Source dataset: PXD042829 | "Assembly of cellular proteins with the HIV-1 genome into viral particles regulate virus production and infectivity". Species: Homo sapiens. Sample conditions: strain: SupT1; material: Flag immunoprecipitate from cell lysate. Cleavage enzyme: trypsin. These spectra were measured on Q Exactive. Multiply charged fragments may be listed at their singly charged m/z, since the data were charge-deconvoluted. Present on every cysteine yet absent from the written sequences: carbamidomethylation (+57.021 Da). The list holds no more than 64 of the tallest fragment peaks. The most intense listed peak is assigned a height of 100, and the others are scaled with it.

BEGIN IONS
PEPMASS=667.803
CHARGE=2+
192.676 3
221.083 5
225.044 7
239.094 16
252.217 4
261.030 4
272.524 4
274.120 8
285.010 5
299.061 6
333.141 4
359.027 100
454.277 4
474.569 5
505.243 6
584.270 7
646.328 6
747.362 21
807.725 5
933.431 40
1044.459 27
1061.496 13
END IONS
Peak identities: 274.120 (b2), 505.243 (y4), 747.362 (y6), 933.431 (y8), 1044.459 (y9-NH3), 1061.496 (y9)
Shortlist:
- LCQGEELQSDR (prob. 0.90)
PTMs: only the fixed ones | Elemental formula: C52H87N17O22S | Protein match: BTB/POZ domain-containing protein KCTD17 (KCTD17, Q8N5Z5) | Organism: Homo sapiens | Order taken from the database: L1-C2, G4-E5, E6-L7, Q8-R11